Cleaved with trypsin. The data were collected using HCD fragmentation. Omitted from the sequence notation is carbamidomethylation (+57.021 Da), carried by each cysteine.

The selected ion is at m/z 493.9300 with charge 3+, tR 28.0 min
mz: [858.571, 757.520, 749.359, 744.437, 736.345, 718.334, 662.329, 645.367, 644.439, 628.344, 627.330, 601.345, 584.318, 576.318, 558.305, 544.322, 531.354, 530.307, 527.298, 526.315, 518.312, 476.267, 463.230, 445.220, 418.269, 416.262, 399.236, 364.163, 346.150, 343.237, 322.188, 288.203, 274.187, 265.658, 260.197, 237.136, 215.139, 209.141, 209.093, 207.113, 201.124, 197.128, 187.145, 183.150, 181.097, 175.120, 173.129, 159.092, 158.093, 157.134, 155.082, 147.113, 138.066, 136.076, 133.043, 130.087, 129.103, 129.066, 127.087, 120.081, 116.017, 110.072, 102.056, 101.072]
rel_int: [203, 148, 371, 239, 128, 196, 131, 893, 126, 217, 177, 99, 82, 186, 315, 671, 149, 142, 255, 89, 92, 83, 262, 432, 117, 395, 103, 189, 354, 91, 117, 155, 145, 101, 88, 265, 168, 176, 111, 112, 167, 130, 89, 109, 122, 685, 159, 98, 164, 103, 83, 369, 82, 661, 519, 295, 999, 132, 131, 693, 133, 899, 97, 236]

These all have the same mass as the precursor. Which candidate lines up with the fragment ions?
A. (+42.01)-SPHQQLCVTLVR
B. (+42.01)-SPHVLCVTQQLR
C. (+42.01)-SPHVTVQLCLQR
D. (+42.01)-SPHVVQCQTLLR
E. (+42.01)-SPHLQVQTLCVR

B
A count of matched b and y ions gives 3 for A, 10 for B, 4 for C, 4 for D and 3 for E.

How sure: 99%
Marked peaks: immonium Q (101.072); a1 (102.056); immonium H (110.072); immonium C(cam) (133.043); y1-NH3 (158.093); int(VT-CO) (173.129); y1 (175.120); int(VT) (201.124); b2-H2O (209.093); int(HV-CO) (209.141); int(HV) (237.136); y2 (288.203); b3-H2O (346.150); b3 (364.163); y3-NH3 (399.236); y3 (416.262); b4-H2O (445.220); b4 (463.230); y4-H2O (526.315); y4-NH3 (527.298); y4 (544.322); b5-H2O (558.305); b5 (576.318); y5-NH3 (628.344); y5 (645.367); b6-H2O (718.334); b6 (736.345); y6 (744.437)